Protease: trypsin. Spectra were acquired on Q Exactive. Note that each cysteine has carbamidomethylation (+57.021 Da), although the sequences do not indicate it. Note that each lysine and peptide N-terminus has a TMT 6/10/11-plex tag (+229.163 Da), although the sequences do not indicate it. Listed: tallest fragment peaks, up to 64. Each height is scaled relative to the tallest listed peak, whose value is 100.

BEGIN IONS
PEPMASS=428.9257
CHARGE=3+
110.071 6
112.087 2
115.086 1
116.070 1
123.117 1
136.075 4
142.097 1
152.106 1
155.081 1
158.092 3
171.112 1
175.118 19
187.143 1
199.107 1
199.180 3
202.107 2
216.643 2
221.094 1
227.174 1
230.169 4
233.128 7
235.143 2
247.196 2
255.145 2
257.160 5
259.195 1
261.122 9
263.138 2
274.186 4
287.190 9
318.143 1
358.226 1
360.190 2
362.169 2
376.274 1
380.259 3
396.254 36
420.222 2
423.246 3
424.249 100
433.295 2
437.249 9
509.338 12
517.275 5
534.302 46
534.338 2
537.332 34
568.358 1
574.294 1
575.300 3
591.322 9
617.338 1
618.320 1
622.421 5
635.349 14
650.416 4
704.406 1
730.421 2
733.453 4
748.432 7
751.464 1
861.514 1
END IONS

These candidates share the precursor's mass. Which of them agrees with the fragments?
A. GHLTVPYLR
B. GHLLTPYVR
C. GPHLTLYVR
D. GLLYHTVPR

B, namely GHLLTPYVR. For the b and y ions, the match counts are 6 for A, 12 for B, 4 for C and 2 for D.

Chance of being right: 0.99
What each peak is:
  110.071 imm(H)
  112.087 imm(R-NH3)
  136.075 imm(Y)
  158.092 y1-NH3
  171.112 internal TP-CO
  175.118 y1
  199.107 internal TP
  199.180 internal LL-CO
  227.174 internal LL
  230.169 intact tag
  233.128 internal PY-CO
  235.143 internal YV-CO
  257.160 y2-NH3
  259.195 a1
  261.122 internal PY
  263.138 internal YV
  274.186 y2
  287.190 b1
  360.190 internal PYV
  362.169 internal TPY
  396.254 a2
  420.222 y3-NH3
  423.246 prec-NH3^3+
  424.249 b2
  437.249 y3
  509.338 a3
  517.275 y4-NH3
  534.302 y4
  537.332 b3
  617.338 y5-H2O
  618.320 y5-NH3
  622.421 a4
  635.349 y5
  650.416 b4
  730.421 y6-H2O
  733.453 b5-H2O
  748.432 y6
  751.464 b5
  861.514 y7